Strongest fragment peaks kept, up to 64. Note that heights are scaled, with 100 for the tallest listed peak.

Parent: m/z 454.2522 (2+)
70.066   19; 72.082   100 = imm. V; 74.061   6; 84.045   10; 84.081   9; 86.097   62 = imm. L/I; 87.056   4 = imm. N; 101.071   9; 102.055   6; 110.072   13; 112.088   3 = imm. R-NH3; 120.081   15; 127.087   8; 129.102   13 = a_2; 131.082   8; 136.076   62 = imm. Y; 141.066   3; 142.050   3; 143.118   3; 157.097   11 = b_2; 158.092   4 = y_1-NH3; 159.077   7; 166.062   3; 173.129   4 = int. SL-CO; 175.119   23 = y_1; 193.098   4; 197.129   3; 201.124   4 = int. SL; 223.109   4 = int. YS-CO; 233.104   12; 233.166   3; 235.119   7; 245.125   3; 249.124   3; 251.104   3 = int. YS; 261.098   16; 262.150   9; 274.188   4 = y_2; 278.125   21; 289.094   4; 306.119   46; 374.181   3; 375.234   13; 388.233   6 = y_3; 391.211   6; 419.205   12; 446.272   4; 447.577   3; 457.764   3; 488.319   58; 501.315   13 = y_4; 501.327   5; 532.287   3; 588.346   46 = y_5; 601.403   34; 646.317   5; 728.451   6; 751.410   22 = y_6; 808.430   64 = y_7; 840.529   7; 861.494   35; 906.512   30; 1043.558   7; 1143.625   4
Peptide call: VGYSLNVR (confidence 0.99)
PTMs: none
Protein: Exopolyphosphatase (ppx, Q9S605)
Measured neutral mass: 906.490 Da
Order not shown by the fragments: none

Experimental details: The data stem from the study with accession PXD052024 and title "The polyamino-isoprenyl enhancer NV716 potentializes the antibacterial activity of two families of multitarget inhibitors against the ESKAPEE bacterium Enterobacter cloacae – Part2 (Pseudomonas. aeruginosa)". The origin of the sample is Pseudomonas aeruginosa BWHPSA046. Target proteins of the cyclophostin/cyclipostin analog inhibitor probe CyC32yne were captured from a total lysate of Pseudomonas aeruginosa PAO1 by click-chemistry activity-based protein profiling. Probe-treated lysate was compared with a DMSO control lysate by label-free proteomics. Experimental condition: strain: PAO1; material: total cell lysate; extract: streptavidin enrichment of desthiobiotin-clicked proteins. Proteolytic enzyme: trypsin. Instrument = Q Exactive Plus. Where isotope peaks gave a fragment's charge, it was converted to its singly charged m/z.